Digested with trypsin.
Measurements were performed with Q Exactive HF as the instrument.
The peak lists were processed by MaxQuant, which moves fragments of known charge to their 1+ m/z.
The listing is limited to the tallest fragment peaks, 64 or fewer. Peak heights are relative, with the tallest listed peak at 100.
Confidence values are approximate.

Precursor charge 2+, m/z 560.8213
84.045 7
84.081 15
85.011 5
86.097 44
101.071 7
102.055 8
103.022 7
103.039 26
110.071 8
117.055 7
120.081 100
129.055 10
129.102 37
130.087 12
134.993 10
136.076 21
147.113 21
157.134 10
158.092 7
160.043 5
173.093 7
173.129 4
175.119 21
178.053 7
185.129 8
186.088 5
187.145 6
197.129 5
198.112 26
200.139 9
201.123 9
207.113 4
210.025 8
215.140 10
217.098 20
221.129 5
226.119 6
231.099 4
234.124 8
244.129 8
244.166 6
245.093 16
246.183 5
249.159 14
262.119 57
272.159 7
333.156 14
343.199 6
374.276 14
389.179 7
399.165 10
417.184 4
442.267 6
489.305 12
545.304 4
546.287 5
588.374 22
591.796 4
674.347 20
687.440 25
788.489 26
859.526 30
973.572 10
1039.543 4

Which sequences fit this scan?
* FNATVVDKVK [99%]

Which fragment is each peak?
- 147.113: y1 +K
- 246.183: y2 +V
- 374.276: y3 +K
- 489.305: y4 +D
- 588.374: y5 +V
- 687.440: y6 +V
- 788.489: y7 +T
- 859.526: y8 +A
- 973.572: y9 +N
- 262.119: b2 +FN
- 333.156: b3 +A
- 129.102: y1-H2O
- 130.087: y1-NH3
- 245.093: b2-NH3
- 234.124: a2
- 158.092: int. NA-CO
- 173.093: int. AT
- 173.129: int. TV-CO
- 186.088: int. NA
- 201.123: int. TV
- 244.129: int. DK
- 272.159: int. ATV
- 343.199: int. VDK
- 442.267: int. VVDK
- 84.081: imm. K-NH3
- 120.081: imm. F

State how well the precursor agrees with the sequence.
Error in ppm: -0.7 (calculated m/z 560.8217).

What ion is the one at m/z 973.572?
The signal at m/z 973.572 corresponds to y9, namely the last 9 residues (NATVVDKVK), charge 1+.

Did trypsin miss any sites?
1, C-terminal to K8.

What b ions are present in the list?
b2 and b3.